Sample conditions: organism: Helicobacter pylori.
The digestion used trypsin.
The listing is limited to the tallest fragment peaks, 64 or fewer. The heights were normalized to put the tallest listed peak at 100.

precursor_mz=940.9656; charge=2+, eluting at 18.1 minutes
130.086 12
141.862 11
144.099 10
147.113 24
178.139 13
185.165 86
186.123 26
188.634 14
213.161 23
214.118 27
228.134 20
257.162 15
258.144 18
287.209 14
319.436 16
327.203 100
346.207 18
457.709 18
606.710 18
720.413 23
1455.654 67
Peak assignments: 147.113 = y1, 346.207 = y3, 1455.654 = y13, 213.161 = b2, 327.203 = b3, 130.086 = y1-NH3, 257.162 = y2-H2O, 258.144 = y2-NH3, 185.165 = a2, 186.123 = int(NV-CO), 214.118 = int(NV), 228.134 = int(IN)
Likeliest peptide: VINVDSSDKDDLSFAQK
Reliability: strong
Modifications: none; Molecular formula: C80H129N21O31; Calculated monoisotopic mass: 1879.9163 Da; Intensity explained: 76%; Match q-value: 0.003; Neutral mass: 1879.917 Da; Order taken from the database: V1-I2, D5-F14, A15-Q16